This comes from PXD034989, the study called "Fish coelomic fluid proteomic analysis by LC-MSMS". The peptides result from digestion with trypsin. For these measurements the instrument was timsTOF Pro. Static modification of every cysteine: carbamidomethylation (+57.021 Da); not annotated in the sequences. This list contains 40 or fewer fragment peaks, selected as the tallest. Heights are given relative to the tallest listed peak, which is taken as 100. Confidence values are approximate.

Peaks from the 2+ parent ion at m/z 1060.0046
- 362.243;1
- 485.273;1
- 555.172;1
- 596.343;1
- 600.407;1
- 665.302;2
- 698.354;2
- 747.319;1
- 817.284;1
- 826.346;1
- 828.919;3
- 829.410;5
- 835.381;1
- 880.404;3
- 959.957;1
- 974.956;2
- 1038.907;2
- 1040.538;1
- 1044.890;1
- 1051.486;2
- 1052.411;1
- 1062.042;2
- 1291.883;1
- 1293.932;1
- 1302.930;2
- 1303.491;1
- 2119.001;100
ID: GLPCDHSLSLGYQCGLVSR
Posterior probability: 60%
Lower-ranked matches: another sequence or form (40%)
Precursor neutral mass: 2117.995 Da
What each peak is:
974.956 → y17++
880.404 → b8
1051.486 → prec-NH3++
2119.001 → prec